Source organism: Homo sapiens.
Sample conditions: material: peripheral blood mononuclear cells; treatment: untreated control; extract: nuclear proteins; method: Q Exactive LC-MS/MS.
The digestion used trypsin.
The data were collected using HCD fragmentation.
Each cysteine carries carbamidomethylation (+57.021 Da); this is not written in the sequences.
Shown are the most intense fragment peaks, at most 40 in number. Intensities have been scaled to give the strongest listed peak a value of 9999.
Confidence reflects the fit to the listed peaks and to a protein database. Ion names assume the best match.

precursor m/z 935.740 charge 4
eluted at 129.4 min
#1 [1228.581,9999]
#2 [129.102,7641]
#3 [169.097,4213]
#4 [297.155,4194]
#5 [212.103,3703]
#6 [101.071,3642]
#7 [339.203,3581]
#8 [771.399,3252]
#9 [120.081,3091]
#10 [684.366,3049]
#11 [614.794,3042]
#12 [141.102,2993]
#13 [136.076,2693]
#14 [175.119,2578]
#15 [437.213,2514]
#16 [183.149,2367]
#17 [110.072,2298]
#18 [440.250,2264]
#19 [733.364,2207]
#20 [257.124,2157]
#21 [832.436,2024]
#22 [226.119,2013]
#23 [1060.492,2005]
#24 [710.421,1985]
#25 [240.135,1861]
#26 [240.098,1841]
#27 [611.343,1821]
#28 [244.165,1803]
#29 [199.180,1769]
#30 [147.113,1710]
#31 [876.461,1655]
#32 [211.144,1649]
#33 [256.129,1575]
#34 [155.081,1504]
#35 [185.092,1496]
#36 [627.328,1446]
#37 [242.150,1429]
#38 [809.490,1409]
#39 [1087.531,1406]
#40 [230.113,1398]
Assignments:
147.113,y1 +K
244.165,y2 +P
684.366,y6
771.399,y7 +S
1060.492,y10 +SSD
1228.581,y12 +PA
614.794,y12++
710.421,b6
809.490,b7 +V
129.102,y1-H2O
199.180,a2
212.103,int. ASA-H2O
226.119,int. PGA
230.113,int. ASA
256.129,int. SAP
297.155,int. PAQ
339.203,int. PLQ
437.213,int. PGAPN
440.250,int. PLQT
101.071,Imm-Q
Possible sequences:
* LIQQQVVTTASAPLQTPGAPNPAQVPASSDSPSQQPK at M+1: strong
Modified residues: none
Bonds covered: 8 of 36
Protein: E1A-binding protein p400 (EP400, Q96L91)
Position in protein: 3104-3140
Precursor neutral mass: 3738.931 Da (M+1 peak)
Order not fixed by the main ion series: L1-V6, T8-V25, P26-A27, S28-D30, P32-Q35